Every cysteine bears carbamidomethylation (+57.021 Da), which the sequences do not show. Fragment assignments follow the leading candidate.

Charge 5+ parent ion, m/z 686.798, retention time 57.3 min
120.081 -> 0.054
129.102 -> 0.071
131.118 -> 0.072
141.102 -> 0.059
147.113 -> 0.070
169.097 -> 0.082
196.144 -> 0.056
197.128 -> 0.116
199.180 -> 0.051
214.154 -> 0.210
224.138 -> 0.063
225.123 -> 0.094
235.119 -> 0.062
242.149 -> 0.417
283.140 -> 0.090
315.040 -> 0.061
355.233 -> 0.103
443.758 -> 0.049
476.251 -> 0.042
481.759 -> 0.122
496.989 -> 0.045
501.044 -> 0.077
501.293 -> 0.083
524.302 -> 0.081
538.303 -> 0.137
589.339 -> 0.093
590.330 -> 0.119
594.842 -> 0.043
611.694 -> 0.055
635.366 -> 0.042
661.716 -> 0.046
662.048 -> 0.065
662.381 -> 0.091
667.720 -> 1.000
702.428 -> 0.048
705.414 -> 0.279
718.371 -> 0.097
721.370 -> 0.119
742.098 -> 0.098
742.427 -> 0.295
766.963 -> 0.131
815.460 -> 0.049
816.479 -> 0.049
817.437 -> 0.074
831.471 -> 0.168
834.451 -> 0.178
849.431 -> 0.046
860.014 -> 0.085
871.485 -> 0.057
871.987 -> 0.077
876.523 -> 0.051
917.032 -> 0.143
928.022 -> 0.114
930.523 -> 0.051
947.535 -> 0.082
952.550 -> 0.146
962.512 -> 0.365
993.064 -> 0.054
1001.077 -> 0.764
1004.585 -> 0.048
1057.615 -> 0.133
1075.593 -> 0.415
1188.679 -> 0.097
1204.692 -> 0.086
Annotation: [(120.081, "F immonium"), (129.102, "y1-18"), (141.102, "int. PA-28"), (147.113, "y1"), (169.097, "int. PA"), (214.154, "a2"), (224.138, "b2-18"), (225.123, "b2-17"), (235.119, "int. PH"), (242.149, "b2"), (283.140, "int. PAN"), (355.233, "int. LIQ"), (476.251, "int. SIQF"), (481.759, "b8(2+)"), (538.303, "b9(2+)"), (589.339, "b5"), (590.330, "int. PHLLE"), (594.842, "b10(2+)"), (611.694, "y16(3+)"), (635.366, "y17(3+)"), (667.720, "y18(3+)"), (702.428, "b6"), (705.414, "y19(3+)"), (721.370, "int. PHLLEM"), (766.963, "y13(2+)"), (831.471, "b7"), (860.014, "y15(2+)"), (876.523, "y7"), (917.032, "y16(2+)"), (952.550, "y17(2+)"), (962.512, "b8"), (1001.077, "y18(2+)"), (1004.585, "y8"), (1057.615, "y19(2+)"), (1075.593, "b9"), (1188.679, "b10"), (1204.692, "y10")]
Candidate: LQPHLLEMLIQLPANSVTKVSIQFERALLK (99%)
Mods: none; Chemical formula: C157H265N41O42S; Calculated mass: 3428.9582 Da; Protein match: GPI-anchor transamidase component PIGT (PIGT, Q969N2); Protein positions: 423-452; Order taken from the database: L1-Q2, P3-L5, S16-V17, T18-V20, S21-I22, F24-L29

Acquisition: The analysed material came from Homo sapiens. Protease: trypsin. Fragmented using HCD.